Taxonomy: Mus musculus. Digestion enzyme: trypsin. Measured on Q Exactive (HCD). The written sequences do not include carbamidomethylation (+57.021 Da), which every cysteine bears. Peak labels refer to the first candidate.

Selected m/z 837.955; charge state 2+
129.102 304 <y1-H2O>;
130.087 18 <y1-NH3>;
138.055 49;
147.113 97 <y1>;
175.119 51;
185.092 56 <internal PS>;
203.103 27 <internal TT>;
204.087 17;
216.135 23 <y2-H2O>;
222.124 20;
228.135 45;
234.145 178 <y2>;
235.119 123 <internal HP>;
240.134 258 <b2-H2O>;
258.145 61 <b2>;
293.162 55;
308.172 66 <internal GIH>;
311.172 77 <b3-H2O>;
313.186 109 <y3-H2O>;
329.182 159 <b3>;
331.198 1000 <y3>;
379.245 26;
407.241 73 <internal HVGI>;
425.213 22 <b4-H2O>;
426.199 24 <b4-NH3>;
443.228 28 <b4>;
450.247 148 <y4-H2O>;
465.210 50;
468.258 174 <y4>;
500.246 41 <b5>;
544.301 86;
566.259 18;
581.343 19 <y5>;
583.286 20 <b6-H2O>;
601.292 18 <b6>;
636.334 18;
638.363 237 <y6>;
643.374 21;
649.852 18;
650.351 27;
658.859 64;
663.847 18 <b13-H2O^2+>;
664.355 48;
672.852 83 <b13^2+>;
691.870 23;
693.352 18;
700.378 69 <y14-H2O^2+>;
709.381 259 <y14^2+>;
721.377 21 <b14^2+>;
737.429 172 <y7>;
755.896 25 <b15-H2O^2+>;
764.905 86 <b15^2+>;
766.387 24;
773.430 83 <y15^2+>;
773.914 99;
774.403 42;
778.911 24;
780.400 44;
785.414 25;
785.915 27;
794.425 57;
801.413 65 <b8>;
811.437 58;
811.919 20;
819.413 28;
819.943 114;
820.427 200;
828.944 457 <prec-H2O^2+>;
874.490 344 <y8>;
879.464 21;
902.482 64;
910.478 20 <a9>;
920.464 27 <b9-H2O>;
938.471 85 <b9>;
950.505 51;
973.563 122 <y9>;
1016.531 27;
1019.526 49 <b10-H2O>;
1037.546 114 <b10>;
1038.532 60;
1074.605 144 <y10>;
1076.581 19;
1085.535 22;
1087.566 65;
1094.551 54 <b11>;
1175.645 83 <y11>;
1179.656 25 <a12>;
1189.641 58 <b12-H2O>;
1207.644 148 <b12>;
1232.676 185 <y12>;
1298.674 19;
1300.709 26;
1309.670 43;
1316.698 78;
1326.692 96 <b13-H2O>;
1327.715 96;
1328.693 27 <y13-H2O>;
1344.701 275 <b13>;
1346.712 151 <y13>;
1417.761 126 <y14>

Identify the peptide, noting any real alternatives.
EKANGTTVHVGIHPSK
Match confidence: confident

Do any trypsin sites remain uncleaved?
The chain stayed uncut after K2, which makes 1.

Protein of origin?
Large ribosomal subunit protein uL24 (Rpl26, P61255), residues 88 to 103 (shared; other genes: 1).

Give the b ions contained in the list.
b2, b3, b4, b5, b6, b8, b9, b10, b11, b12, b13, b14 and b15.